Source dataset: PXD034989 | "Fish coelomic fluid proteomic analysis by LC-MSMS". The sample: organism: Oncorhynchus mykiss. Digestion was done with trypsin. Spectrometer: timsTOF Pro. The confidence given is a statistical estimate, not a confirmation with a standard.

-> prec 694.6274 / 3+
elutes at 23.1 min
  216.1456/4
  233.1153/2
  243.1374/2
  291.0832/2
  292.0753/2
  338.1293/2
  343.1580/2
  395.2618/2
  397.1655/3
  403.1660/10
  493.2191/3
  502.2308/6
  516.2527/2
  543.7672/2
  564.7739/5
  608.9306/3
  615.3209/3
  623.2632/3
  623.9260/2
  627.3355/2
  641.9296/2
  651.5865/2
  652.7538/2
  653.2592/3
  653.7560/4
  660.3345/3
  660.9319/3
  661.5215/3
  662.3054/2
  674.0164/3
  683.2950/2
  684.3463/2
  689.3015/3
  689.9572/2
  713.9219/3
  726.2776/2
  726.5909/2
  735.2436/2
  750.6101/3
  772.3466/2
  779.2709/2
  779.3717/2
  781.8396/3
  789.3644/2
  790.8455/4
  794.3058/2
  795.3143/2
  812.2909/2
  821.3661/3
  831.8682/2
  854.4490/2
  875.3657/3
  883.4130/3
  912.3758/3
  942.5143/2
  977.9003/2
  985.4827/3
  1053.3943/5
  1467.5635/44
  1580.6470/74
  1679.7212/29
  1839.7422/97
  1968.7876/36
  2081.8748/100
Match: IEC(cam)VLYNHVC(cam)DGEADC(cam)K
Estimated confidence: almost certain, 99%
Modifications: carbamidomethylation on C3, carbamidomethylation on C10 and carbamidomethylation on C16
Calculated monoisotopic mass: 2080.8652 Da
Mass error: -2.3 ppm
Matched intensity: 79%
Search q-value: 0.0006
Neutral mass: 2080.860 Da
What each peak is:
243.1374 → b2
397.1655 → internal HVC(cam)
403.1660 → b3
502.2308 → b4
564.7739 → b9^2+
615.3209 → b5
652.7538 → y11^2+
653.2592 → y11^2+ isotope
653.7560 → y11^2+ 2nd isotope
794.3058 → y7
1053.3943 → y9
1467.5635 → y12
1580.6470 → y13
1679.7212 → y14
1839.7422 → y15
1968.7876 → y16
2081.8748 → p